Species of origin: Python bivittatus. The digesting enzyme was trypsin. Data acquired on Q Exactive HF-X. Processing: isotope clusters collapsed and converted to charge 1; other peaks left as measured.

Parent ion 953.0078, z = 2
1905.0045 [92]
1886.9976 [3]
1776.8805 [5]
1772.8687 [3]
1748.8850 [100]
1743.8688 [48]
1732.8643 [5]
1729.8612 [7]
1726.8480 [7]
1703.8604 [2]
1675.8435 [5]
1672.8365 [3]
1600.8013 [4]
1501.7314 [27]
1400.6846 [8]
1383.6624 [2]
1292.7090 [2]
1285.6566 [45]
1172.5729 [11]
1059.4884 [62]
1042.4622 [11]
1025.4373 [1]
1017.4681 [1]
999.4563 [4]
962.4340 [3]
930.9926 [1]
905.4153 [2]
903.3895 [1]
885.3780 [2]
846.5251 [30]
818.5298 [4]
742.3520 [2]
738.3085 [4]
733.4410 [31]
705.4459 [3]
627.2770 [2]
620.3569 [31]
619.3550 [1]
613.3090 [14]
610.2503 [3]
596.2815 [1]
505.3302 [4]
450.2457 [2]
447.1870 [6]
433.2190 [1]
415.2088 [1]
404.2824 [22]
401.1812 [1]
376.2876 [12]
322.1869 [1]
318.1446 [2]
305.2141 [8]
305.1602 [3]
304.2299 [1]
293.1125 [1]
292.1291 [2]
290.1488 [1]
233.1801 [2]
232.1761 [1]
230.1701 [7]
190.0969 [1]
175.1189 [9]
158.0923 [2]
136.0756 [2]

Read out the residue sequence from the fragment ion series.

Precursor m/z 953.0078, charge 2+, neutral mass 1904.001 Da.

The y-ion series, read from the C-terminus, with a start of 19.018 (water plus a proton):
y1 175.1189: +156.1011 = R
y2 322.1869: +147.0680 = F
y3 450.2457: +128.0588 = Q
y4 613.3090: +163.0633 = Y
y5 742.3520: +129.0430 = E
y6 905.4153: +163.0633 = Y
y7 962.4340: +57.0187 = G
y8 1059.4884: +97.0544 = P
y9 1172.5729: +113.0845 = L/I
y10 1285.6566: +113.0837 = L/I
y11 1400.6846: +115.0280 = D
y12 1501.7314: +101.0468 = T
Last y ion to whole peptide (MH+): 403.28 = V with the terminal +304.21

b series, read from the N-terminus, beginning at a proton (1.007):
b1 404.2824: +403.2751 = V with the terminal +304.21
b2 505.3302: +101.0478 = T
b3 620.3569: +115.0267 = D
b4 733.4410: +113.0841 = L/I
b5 846.5251: +113.0841 = L/I
b? 1292.7090: +446.1839 = a gap, left open

Sequence matched: [TMTpro]-VTDLIPGYEYQFR (theoretical mass 1904.000 Da). The steps do not tell L from I, so the letters chosen there are not shown by the ladders.

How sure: high, 99%
Ion assignments: 1905.0045 is precursor, 1059.4884 is y8, 1285.6566 is y10, 620.3569 is b3, 733.4410 is b4, 846.5251 is b5, 1501.7314 is y12, 404.2824 is b1, 613.3090 is y4, 376.2876 is a1, 1042.4622 is y8-NH3, 1172.5729 is y9, 175.1189 is y1, 1400.6846 is y11, 305.2141 is cleaved tag, 447.1870 is internal PGYE, 505.3302 is b2, 738.3085 is internal PGYEYQ, 818.5298 is a5, 610.2503 is internal PGYEY, 962.4340 is y7, 305.1602 is y2-NH3, 705.4459 is a4, 158.0923 is y1-NH3, 136.0756 is Y immonium, 742.3520 is y5, 318.1446 is internal PGY, 1292.7090 is b9, 450.2457 is y3, 292.1291 is internal YQ, 1383.6624 is y11-NH3, 905.4153 is y6, 322.1869 is y2, 293.1125 is internal YE, 596.2815 is y4-NH3, 433.2190 is y3-NH3